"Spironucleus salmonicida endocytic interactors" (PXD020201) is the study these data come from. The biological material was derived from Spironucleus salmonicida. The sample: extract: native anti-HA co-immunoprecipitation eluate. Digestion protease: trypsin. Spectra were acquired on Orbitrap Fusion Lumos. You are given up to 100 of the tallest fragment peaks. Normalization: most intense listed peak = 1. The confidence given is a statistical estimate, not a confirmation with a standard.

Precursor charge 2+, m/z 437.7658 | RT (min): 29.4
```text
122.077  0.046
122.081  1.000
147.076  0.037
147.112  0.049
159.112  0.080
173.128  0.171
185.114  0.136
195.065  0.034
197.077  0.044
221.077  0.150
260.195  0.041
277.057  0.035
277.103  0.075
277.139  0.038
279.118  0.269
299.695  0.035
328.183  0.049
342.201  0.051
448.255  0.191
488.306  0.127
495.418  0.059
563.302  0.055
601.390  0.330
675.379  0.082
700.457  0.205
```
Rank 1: SSVIDLLK
Conf.: 0.99
Modifications: none
Formula: C39H71N9O13
Mass error: -0.1 ppm
Share of listed intensity explained: 26%
Bonds covered: 5 of 7
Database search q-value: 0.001
Organism: Spironucleus salmonicida
Neutral mass: 873.517 Da
Matched peaks:
ion	m/z
a2	147.08
y1	147.11
y2	260.20
int VID	328.18
int IDL	342.20
y4	488.31
y5	601.39
y6	700.46